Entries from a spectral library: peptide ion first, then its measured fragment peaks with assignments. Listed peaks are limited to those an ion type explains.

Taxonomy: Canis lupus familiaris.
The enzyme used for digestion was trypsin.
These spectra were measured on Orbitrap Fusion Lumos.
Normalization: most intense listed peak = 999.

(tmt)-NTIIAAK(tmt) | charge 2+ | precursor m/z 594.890
215.139 ... 46 TI internal / 230.170 ... 999 whole tag /
316.219 ... 87 y4^2 / 328.223 ... 48 TII internal /
344.214 ... 326 b1 / 376.276 ... 572 y1 /
417.268 ... 144 a2 / 427.251 ... 50 b2-H2O /
445.262 ... 513 b2 / 447.314 ... 355 y2 /
518.352 ... 661 y3 / 530.352 ... 171 a3 /
540.335 ... 72 b3-H2O / 558.347 ... 704 b3 /
585.880 ... 118 prec-H2O^2 / 586.379 ... 287 prec-NH3^2 /
631.437 ... 505 y4 / 643.434 ... 72 a4 /
671.432 ... 447 b4 / 742.470 ... 380 b5 /
744.522 ... 236 y5 / 813.508 ... 239 b6 /
845.569 ... 195 y6
Conf.: 85%
Competing matches: (tmt)-NTLLAAK(tmt) (confidence 15%)

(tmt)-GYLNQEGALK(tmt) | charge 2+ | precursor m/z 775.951
136.076 ... 128 immonium Y / 230.170 ... 999 whole tag /
287.191 ... 275 b1 / 376.276 ... 578 y1 /
422.259 ... 392 a2 / 450.254 ... 377 b2 /
489.360 ... 255 y2 / 535.345 ... 139 a3 /
563.338 ... 348 b3 / 617.419 ... 436 y4 /
677.383 ... 240 b4 / 746.460 ... 175 y5 /
767.438 ... 212 prec-NH3^2 / 805.441 ... 227 b5 /
906.493 ... 151 a6 / 934.486 ... 247 b6 /
991.510 ... 219 b7 / 1034.553 ... 150 a8 /
1062.540 ... 327 b8 / 1101.655 ... 169 y8
Conf.: 99%

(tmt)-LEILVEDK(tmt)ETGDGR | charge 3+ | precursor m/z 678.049
175.118 ... 130 y1 / 230.170 ... 693 whole tag /
232.140 ... 999 y2 / 315.260 ... 132 a1 /
343.254 ... 158 b1 / 472.297 ... 299 b2 /
553.785 ... 72 y8^2 / 585.381 ... 194 b3 /
698.466 ... 190 b4 / 797.535 ... 92 b5 /
991.537 ... 236 y7 / 1041.607 ... 146 b7 /
1334.679 ... 71 y10 / 1527.907 ... 91 b9 /
1801.002 ... 272 b12
Conf.: 99%

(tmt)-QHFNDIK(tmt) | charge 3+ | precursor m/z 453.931
110.071 ... 393 immonium H / 120.081 ... 921 immonium F /
230.170 ... 632 whole tag / 248.148 ... 221 b2^2 /
330.234 ... 261 a1 / 358.229 ... 999 b1 /
376.276 ... 968 y1 / 377.146 ... 42 FND internal /
378.703 ... 129 b4^2 / 427.705 ... 100 b5-NH3^2 /
436.218 ... 182 b5^2 / 467.293 ... 386 a2 /
478.261 ... 55 b2-NH3 / 489.360 ... 624 y2 /
495.288 ... 996 b2 / 604.388 ... 260 y3 /
614.367 ... 39 a3 / 642.358 ... 37 b3 /
701.403 ... 47 y4-NH3 / 718.431 ... 260 y4 /
865.501 ... 70 y5 / 871.432 ... 58 b5
Conf.: 85%
Competing matches: (tmt)-QHFNDLK(tmt) (confidence 15%)

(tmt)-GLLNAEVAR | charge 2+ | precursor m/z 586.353
102.055 ... 72 immonium E / 158.092 ... 138 y1-NH3 /
171.113 ... 45 VA internal / 175.119 ... 637 y1 /
229.130 ... 197 y2-NH3 / 230.170 ... 898 whole tag /
246.157 ... 75 y2 / 259.197 ... 57 a1 /
287.192 ... 194 b1 / 315.130 ... 43 NAE internal /
328.199 ... 107 y3-NH3 / 345.225 ... 304 y3 /
372.281 ... 190 a2 / 400.276 ... 286 b2 /
485.365 ... 45 a3 / 513.360 ... 288 b3 /
545.306 ... 61 y5 / 627.404 ... 580 b4 /
642.321 ... 73 y6-NH3 / 659.348 ... 160 y6 /
670.445 ... 130 a5 / 698.441 ... 506 b5 /
772.433 ... 233 y7 / 799.488 ... 186 a6 /
810.453 ... 41 b6-NH3 / 827.484 ... 999 b6 /
885.517 ... 150 y8 / 898.557 ... 68 a7 /
926.552 ... 300 b7 / 997.585 ... 126 b8
Conf.: 99%